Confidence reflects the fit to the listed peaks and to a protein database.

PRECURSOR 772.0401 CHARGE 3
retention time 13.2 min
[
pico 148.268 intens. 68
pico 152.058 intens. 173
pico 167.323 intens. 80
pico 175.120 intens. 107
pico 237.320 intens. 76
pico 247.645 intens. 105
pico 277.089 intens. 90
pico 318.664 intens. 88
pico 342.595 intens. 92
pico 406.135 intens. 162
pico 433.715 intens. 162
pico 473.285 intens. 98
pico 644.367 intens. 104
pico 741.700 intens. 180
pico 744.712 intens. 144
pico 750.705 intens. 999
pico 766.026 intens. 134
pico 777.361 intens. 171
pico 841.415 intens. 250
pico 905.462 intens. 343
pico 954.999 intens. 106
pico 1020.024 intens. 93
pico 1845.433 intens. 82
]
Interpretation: M(ox)EEVKKEIAATSDEQDYRR
Match probability: 90%
PTMs: oxidation on M1
Error: +3.4 ppm
Intensity explained: 67%
Neutral mass: 2313.098 Da
Peak labels:
- 175.120: y1
- 247.645: y3^2
- 277.089: b2
- 406.135: b3
- 433.715: y6^2
- 750.705: prec-CH4SO^3
- 766.026: prec-H2O^3
- 777.361: y13^2
- 841.415: y14^2
- 905.462: y15^2
- 954.999: y16^2

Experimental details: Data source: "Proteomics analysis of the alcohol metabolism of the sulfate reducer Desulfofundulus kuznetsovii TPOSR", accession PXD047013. Organism of origin: Desulfofundulus sp. TPOSR. Proteins were subjected to digestion with trypsin. Run on Orbitrap Exploris 480, fragmented with HCD.